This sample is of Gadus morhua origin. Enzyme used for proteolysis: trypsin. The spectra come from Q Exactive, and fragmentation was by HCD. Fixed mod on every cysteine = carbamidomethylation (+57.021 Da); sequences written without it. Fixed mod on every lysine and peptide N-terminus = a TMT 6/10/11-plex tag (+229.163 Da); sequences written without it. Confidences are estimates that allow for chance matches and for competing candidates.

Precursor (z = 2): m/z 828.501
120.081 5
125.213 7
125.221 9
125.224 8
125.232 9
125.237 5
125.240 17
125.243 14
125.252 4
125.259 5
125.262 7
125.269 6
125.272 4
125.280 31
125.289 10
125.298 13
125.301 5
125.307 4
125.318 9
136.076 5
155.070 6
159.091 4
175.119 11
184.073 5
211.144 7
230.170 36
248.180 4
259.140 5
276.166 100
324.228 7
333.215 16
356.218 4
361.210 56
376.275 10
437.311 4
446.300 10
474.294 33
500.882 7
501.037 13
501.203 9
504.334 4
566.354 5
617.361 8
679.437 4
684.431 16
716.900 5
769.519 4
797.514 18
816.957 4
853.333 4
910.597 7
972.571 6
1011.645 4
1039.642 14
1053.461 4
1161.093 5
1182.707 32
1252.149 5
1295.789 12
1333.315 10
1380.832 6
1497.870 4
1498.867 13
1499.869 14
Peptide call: MLPLLLELLDTR (0.99)
Modified residues: only the fixed ones
Calculated mass: 1654.9895 Da
Order not fixed by the main ion series: P3-L4, L8-D10
Explained peaks:
| m/z | ion |
|---|---|
| 276.166 | y2 |
| 361.210 | b1 |
| 230.170 | cleaved tag |
| 474.294 | b2 |
| 1182.707 | y10 |
| 797.514 | b5 |
| 684.431 | b4 |
| 333.215 | a1 |
| 1039.642 | b7 |
| 1295.789 | y11 |
| 175.119 | y1 |
| 446.300 | a2 |
| 617.361 | y5 |
| 211.144 | internal-LP |
| 910.597 | b6 |
| 324.228 | internal-LPL |
| 1380.832 | b10 |
| 972.571 | y8 |
| 566.354 | internal-PLLLE |
| 259.140 | y2-17 |
| 679.437 | internal-PLLLEL |
| 1011.645 | a7 |
| 437.311 | internal-LPLL |
| 769.519 | a5 |
| 356.218 | internal-LLE |